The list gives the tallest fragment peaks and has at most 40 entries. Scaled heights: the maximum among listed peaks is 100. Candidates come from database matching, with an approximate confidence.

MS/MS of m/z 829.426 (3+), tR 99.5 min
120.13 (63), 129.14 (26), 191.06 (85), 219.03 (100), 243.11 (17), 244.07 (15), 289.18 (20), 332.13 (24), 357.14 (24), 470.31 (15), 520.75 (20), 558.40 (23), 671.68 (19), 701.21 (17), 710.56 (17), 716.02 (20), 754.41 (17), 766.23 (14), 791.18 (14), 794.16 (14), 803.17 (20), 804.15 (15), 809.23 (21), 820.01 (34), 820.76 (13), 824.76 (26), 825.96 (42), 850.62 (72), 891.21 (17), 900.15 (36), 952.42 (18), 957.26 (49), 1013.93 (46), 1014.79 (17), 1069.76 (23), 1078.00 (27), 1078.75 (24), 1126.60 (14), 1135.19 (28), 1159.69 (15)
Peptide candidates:
  AFIENLVNWEYVEKLYGEAKA (0.90)
Theoretical neutral mass: 2485.2529 Da; Explained intensity: 45%; Backbone bonds with an ion: 7 of 20; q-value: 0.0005; From protein: Superoxide dismutase (sodB, A0A1S1P2J3); Precursor neutral mass: 2485.256 Da
Ions assigned:
imm. F: 120.13
a2: 191.06
b2: 219.03
y3: 289.18
b3: 332.13
y14(2+): 850.62
y15(2+): 900.15
y17(2+): 1013.93
y18(2+): 1078.00
b19(2+): 1135.19

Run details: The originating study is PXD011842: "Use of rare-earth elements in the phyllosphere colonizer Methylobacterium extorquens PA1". The material is from Methylorubrum extorquens PA1. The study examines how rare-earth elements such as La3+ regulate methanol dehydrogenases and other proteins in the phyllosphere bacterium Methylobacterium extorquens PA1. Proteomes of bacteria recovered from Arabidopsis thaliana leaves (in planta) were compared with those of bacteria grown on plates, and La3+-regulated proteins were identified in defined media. Sample details: strain: PA1; material: bacterial cells; setting: in planta (Arabidopsis thaliana phyllosphere). Digestion was done with trypsin. Instrument: Orbitrap Fusion (fragmentation by HCD). Fragment m/z values are accurate only to about 0.5.